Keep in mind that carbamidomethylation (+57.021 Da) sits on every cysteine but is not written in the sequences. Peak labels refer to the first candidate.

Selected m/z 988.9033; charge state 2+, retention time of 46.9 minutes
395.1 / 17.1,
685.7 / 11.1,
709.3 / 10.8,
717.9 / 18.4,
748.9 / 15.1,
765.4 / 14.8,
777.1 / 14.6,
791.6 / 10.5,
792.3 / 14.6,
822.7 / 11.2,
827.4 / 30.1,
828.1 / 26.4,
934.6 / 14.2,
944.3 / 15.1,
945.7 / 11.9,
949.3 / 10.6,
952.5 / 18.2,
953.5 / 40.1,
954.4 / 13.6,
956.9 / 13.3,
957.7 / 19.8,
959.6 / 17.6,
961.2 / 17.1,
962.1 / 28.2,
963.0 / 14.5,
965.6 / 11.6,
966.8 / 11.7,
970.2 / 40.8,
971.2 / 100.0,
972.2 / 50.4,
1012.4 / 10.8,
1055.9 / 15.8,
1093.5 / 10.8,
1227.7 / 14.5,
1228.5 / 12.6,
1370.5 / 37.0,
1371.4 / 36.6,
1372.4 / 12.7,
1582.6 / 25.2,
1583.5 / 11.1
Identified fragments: b3 = 395.1 | y12(2+) = 685.7 | y15(2+) = 827.4 | b8-NH3 = 944.3 | b8 = 961.2 | y12 = 1370.5 | y12 iso1 = 1371.4 | y14 = 1582.6 | y14 iso1 = 1583.5
Possible peptides:
* YCAPDPEQDFSQGYDGK, fairly high
Theoretical neutral mass: 1975.7894 Da
Error: +1.3 ppm
Backbone bonds with an ion: 4 of 16
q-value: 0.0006
Measured neutral mass: 1975.792 Da
Order not fixed by the main ion series: Y1-C2, P4-D5, P6-Q8, D9-K17

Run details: Proteins were proteolysed with trypsin. These are CID spectra. The fragment scans are low resolution (about ±0.5 m/z).